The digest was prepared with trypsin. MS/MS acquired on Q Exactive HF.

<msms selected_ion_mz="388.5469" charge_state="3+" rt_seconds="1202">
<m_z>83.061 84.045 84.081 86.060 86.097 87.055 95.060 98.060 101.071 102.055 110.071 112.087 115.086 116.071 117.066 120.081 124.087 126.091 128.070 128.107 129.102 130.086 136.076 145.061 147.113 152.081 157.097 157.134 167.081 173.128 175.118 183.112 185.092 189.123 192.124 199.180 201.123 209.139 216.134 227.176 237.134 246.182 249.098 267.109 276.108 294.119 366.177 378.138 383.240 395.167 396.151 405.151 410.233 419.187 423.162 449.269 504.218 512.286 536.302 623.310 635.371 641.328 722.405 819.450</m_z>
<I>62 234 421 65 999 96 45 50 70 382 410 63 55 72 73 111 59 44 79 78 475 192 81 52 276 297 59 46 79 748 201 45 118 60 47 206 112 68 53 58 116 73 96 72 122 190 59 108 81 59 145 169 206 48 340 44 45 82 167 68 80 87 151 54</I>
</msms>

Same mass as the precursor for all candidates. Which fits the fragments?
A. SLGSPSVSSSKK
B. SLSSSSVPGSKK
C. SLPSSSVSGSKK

Option A. The matched b and y ions number 8 for A, 2 for B and 2 for C.

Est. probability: 99%
Assignments: {"86.097": "imm(L/I)", "173.128": "a2+", "129.102": "y1-H2O+", "84.081": "imm(K-NH3)", "147.113": "y1+", "410.233": "y8++", "130.086": "y1-NH3+", "536.302": "y5+", "722.405": "y7+", "201.123": "b2+", "635.371": "y6+", "819.450": "y8+", "216.134": "y4-H2O++", "183.112": "b2-H2O+", "449.269": "y4+"}